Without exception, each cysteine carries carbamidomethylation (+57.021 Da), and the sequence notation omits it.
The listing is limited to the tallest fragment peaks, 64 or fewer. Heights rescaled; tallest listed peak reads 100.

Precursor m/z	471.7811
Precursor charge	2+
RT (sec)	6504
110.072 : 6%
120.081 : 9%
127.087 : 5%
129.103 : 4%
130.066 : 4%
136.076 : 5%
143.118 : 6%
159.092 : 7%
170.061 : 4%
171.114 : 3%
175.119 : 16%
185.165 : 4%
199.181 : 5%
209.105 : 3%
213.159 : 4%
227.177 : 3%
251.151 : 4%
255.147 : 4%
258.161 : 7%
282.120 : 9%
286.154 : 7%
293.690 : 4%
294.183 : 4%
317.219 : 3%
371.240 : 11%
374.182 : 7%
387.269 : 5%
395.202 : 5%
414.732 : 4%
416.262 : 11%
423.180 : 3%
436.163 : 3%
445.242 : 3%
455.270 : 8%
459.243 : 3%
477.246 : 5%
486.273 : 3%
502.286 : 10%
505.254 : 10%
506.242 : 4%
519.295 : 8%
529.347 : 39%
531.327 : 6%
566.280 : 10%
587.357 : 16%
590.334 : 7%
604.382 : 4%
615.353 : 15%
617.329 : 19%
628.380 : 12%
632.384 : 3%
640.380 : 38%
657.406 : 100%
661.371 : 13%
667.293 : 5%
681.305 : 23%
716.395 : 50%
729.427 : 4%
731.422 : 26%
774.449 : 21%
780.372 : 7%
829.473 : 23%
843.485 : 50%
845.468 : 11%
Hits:
#1 VWQLLQR: 0.99
Precursor mass error: +3.1 ppm
Taxon: Toxoplasma gondii
Measured neutral mass: 941.548 Da
Residues the ladder does not order: none
Peak assignments: Imm-W at 159.092; y1 at 175.119; a2 at 258.161; b2 at 286.154; y3 at 416.262; y4 at 529.347; b5 at 640.380; y5 at 657.406; y6 at 843.485

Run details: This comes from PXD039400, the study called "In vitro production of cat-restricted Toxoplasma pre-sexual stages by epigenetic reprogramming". Organisms in this study: Homo sapiens and Toxoplasma gondii RH. Sample conditions: strain: RH AP2XII-1 mAID / AP2XI-2 mAID; material: infected human foreskin fibroblast cells; genotype: AP2XII-1 and AP2XI-2 conditional double knockdown (auxin-inducible degron); treatment: indole-3-acetic acid (AP2 depletion); time: 48 h; medium: DMEM with 10% fetal bovine serum. The peptides result from digestion with trypsin. These spectra were measured on Q Exactive HF.